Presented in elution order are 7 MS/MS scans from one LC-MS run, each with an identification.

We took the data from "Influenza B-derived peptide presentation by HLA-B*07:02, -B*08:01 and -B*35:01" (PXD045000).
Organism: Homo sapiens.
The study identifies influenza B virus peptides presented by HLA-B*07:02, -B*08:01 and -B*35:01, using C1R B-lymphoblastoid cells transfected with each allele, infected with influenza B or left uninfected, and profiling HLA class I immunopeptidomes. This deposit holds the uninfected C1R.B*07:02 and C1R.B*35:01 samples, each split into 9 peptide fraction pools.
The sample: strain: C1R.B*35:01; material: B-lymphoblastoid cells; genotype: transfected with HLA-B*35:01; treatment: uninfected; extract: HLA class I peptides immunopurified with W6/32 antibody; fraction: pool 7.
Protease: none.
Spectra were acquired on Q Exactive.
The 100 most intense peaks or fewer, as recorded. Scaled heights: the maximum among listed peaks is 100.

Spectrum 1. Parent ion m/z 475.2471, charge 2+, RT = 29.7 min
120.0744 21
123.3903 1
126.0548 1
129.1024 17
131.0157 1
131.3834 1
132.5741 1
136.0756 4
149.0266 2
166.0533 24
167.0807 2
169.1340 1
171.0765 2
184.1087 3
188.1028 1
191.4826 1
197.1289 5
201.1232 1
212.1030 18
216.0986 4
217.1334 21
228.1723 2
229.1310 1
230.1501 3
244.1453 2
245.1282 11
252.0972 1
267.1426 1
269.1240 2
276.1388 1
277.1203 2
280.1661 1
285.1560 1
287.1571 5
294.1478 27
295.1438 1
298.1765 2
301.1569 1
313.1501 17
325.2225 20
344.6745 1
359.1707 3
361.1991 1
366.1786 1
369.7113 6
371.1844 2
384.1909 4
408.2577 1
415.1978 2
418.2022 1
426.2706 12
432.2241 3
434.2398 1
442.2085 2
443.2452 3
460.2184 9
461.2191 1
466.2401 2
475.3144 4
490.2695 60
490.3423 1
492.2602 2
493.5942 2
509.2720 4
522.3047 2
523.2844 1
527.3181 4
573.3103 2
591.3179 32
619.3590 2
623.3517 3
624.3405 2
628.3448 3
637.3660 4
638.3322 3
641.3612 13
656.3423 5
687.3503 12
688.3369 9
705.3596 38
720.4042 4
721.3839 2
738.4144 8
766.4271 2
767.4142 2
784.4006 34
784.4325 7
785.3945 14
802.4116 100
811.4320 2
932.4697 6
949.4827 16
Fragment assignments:
166.0533	y1
169.1340	internal-PV-CO
184.1087	internal-PN-CO
188.1028	internal-NT-CO
197.1289	internal-PV
212.1030	internal-PN
216.0986	internal-NT
217.1334	a2
228.1723	internal-VK
230.1501	y2-CH4SO
245.1282	b2
276.1388	y2-H2O
277.1203	y2-NH3
280.1661	internal-TPV-H2O
287.1571	y5-H2O++
294.1478	y2
298.1765	internal-TPV
313.1501	internal-PNT
325.2225	internal-PVK
359.1707	b3
426.2706	y4-CH4SO
432.2241	a4
442.2085	b4-H2O
443.2452	p-CH4SO++
460.2184	b4
461.2191	b4 iso1
466.2401	p-H2O++
490.2695	y4
509.2720	internal-PNTPV
527.3181	y5-CH4SO
573.3103	y5-H2O
591.3179	y5
628.3448	a6
637.3660	internal-PNTPVK
638.3322	b6-H2O
641.3612	y6-CH4SO
656.3423	b6
687.3503	y6-H2O
688.3369	y6-NH3
705.3596	y6
738.4144	y7-CH4SO
766.4271	b7-H2O
767.4142	b7-NH3
784.4006	y7-H2O
784.4325	b7
802.4116	y7
949.4827	p
Best hit: FPNTPVKM[+15.9949] [99%]

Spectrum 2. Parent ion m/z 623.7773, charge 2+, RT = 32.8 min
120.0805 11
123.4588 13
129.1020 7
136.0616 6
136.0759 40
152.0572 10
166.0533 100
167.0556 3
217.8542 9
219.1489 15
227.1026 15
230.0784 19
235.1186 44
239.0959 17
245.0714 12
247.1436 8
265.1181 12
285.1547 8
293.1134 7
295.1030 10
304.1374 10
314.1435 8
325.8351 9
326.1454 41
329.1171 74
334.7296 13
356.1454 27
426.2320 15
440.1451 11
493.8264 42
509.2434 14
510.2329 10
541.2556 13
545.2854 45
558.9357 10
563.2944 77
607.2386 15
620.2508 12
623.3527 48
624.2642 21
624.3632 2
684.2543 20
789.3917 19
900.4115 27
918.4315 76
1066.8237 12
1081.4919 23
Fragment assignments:
136.0759	immonium Y
166.0533	y1
167.0556	y1 iso1
227.1026	internal-PE
235.1186	b2
265.1181	y2-CH4SO
293.1134	internal-EY
304.1374	b3-H2O
329.1171	y2
356.1454	internal-PEE
426.2320	internal-PSLQ
440.1451	y3-H2O
541.2556	b9++
545.2854	b5-H2O
563.2944	b5
684.2543	y5
789.3917	b7
918.4315	b8
1081.4919	b9
Best hit: HPSLQPEEYM[+15.9949] [99%]

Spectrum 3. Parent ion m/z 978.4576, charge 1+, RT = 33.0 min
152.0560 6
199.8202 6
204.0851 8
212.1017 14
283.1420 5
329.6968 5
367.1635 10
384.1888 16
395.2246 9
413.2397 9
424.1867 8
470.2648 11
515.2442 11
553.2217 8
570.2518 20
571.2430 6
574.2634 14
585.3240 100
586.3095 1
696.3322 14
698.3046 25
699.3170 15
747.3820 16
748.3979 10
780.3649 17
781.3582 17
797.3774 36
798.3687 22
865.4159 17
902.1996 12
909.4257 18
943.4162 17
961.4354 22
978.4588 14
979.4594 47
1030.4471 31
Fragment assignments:
212.1017	b2
283.1420	b3
367.1635	b4-NH3
384.1888	b4
424.1867	b5-NH3
553.2217	b6-NH3
570.2518	b6
696.3322	y6
698.3046	b7
780.3649	b8-NH3
797.3774	b8
961.4354	p-NH3
978.4588	p
Best hit: NPATGEQVY [99%]

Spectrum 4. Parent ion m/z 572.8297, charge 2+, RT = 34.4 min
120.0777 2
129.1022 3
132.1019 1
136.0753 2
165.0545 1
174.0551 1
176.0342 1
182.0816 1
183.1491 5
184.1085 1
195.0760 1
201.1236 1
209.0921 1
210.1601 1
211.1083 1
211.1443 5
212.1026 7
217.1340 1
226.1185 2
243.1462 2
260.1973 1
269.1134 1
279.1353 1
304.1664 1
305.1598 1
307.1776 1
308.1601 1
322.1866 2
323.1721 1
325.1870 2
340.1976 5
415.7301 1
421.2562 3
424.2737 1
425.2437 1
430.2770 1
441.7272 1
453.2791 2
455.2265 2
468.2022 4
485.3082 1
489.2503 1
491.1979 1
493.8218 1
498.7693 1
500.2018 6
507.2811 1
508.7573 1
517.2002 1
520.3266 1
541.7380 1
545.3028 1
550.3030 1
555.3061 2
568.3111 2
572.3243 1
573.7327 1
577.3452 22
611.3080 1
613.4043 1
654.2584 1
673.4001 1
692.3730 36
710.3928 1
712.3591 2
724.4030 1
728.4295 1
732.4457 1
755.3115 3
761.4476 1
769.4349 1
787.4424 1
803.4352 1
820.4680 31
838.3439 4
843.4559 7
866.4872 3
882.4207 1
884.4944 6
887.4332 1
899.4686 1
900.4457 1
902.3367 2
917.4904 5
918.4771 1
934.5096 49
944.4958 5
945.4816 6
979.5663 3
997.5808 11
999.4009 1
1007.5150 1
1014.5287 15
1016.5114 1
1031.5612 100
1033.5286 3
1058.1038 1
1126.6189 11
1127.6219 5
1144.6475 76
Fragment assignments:
183.1491	a2
184.1085	internal-PN-CO
211.1443	b2
212.1026	internal-PN
243.1462	internal-NK
304.1664	b6-H2O++
305.1598	y2-NH3
307.1776	b3-H2O
308.1601	b3-NH3
322.1866	y2
325.1870	b3
340.1976	internal-PNK
421.2562	y3
453.2791	b4
455.2265	internal-PNKD
507.2811	y9-H2O++
520.3266	y4
550.3030	b5-H2O
568.3111	b5
577.3452	y5
692.3730	y6
724.4030	b7
803.4352	y7-NH3
820.4680	y7
917.4904	y8-NH3
934.5096	y8
979.5663	b9
1014.5287	y9-NH3
1031.5612	y9
1144.6475	p
Best hit: LPNKDGVVRF [99%]

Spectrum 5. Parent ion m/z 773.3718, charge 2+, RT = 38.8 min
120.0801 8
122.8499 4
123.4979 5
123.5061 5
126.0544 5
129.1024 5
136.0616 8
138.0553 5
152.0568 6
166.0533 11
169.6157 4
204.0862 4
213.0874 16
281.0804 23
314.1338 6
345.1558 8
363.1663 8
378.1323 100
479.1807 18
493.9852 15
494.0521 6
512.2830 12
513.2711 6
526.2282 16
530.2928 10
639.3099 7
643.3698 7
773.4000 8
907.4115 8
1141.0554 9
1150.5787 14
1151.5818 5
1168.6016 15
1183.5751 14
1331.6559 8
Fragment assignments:
120.0801	immonium F
166.0533	y1
213.0874	internal-PD
281.0804	y2
314.1338	y3-CH4SO
345.1558	b3-H2O
363.1663	b3
378.1323	y3
479.1807	y4
526.2282	b4
639.3099	b5
907.4115	y8
1150.5787	b10-H2O
1151.5818	b10-H2O iso1
1168.6016	b10
1183.5751	y10
Best hit: FSQYIKNSVTPDM[+15.9949] [99%]

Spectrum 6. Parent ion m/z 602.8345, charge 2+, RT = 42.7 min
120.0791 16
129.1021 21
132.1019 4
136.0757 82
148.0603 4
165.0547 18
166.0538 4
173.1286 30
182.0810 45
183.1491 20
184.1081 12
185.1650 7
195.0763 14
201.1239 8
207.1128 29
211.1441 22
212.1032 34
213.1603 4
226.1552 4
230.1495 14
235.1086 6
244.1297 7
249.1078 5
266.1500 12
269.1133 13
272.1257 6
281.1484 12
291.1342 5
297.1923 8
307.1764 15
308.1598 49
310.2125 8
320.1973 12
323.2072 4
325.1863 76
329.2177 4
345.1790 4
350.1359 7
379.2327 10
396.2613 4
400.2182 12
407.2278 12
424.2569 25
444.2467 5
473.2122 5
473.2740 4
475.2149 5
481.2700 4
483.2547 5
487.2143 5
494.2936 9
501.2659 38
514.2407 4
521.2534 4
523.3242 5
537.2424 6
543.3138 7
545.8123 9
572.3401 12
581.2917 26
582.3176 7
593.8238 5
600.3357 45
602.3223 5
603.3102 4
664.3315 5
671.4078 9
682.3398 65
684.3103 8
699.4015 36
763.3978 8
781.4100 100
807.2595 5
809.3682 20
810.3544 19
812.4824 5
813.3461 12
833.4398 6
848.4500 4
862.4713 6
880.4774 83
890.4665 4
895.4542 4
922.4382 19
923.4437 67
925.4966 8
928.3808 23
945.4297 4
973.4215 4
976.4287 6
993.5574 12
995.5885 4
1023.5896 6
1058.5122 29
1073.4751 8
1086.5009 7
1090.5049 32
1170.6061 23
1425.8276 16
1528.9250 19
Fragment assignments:
136.0757	immonium Y
173.1286	internal-VT-CO
182.0810	y1
183.1491	internal-PL-CO
184.1081	a2
185.1650	internal-LV-CO
195.0763	b2-NH3
201.1239	internal-VT
211.1441	internal-PL
212.1032	b2
213.1603	internal-LV
230.1495	internal-TK
244.1297	internal-KD
272.1257	internal-DGV
281.1484	y2
297.1923	a3
307.1764	b3-H2O
308.1598	b3-NH3
310.2125	internal-PLV
325.1863	b3
329.2177	internal-VTK
345.1790	internal-TKD
396.2613	a4
400.2182	internal-KDGV
407.2278	b4-NH3
424.2569	b4
444.2467	internal-VTKD
523.3242	b5
545.8123	y10++
581.2917	y5
593.8238	p-H2O++
664.3315	y6-H2O
682.3398	y6
763.3978	y7-H2O
781.4100	y7
862.4713	y8-H2O
880.4774	y8
993.5574	y9
995.5885	a10
1023.5896	b10
Best hit: NPLVVTKDGVY [99%]

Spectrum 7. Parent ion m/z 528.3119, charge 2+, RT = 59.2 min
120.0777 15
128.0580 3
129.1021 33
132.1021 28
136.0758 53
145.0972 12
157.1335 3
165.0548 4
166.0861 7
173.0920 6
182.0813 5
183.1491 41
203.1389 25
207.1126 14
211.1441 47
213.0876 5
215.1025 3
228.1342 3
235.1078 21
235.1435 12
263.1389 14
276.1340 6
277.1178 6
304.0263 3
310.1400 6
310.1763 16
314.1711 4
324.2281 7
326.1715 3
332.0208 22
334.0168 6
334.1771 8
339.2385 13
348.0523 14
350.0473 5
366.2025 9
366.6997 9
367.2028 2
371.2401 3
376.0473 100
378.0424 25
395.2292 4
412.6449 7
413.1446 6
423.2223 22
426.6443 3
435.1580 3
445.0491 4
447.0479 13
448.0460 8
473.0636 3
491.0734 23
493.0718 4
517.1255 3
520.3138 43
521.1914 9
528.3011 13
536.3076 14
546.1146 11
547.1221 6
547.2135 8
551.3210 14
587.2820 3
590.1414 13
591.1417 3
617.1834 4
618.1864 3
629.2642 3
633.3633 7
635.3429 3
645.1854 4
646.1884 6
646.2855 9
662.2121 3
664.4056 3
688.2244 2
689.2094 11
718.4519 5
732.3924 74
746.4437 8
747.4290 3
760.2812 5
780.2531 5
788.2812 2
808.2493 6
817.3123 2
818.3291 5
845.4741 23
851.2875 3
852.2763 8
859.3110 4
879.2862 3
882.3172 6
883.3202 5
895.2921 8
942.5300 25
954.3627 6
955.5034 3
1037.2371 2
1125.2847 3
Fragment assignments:
136.0758	immonium Y
182.0813	y1
183.1491	a2
211.1441	b2
310.1400	internal-PDP
310.1763	y2
324.2281	b3
326.1715	internal-LPD
339.2385	internal-PLK
366.6997	y6++
367.2028	y6++ iso1
423.2223	internal-PLPD
520.3138	y4
536.3076	b5
551.3210	internal-PDPLK
633.3633	b6
635.3429	y5
718.4519	a7
732.3924	y6
746.4437	b7
845.4741	y7
942.5300	y8
Best hit: LPLPDPLKY [99%]